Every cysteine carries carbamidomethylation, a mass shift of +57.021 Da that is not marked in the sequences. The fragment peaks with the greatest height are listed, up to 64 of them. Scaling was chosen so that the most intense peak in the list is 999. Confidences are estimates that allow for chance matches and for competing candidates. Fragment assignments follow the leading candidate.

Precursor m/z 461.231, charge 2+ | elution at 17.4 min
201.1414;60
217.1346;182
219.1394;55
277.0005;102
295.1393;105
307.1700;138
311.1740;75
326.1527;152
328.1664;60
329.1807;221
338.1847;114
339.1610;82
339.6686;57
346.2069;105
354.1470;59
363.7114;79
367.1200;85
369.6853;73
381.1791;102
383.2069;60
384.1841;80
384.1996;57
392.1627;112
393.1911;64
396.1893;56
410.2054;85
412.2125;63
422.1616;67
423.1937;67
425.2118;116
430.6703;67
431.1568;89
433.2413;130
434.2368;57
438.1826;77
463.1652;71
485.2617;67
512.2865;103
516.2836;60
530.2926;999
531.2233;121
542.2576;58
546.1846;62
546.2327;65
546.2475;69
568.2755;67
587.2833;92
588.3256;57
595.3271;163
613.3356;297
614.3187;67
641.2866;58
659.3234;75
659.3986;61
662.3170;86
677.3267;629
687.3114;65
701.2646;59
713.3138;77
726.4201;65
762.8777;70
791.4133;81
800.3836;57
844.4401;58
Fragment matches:
346.21 y3
433.24 y4
530.29 y5
677.33 y6
392.16 b3
329.18 y3-17
512.29 y5-18
659.32 y6-18
328.17 b3-64
217.13 a2
384.18 int. PSQA
Top candidate: MLM(ox)PSQAK (0.98)
Mods: oxidation on M3; Elemental formula: C38H68N10O12S2; Theoretical neutral mass: 920.4460 Da; Intensity explained: 38%; Bond coverage: 4 of 7; Protein match: Ribonuclease E (rne, A0A0H3CAR6); Residues: 304-311; Protein's organism: Caulobacter vibrioides; Precursor neutral mass: 920.447 Da; Residues whose order the peaks leave open: M1-L2, Q6-K8

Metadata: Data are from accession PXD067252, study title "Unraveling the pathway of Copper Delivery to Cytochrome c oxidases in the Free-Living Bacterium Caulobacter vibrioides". Taxon: Caulobacter vibrioides NA1000. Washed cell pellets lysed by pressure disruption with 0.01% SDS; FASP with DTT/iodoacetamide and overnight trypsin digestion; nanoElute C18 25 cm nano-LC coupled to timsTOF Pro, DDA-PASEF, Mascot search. Experimental condition: strain: NA1000; material: whole cells. Protein digestion was performed with trypsin. Instrument for these spectra: timsTOF Pro.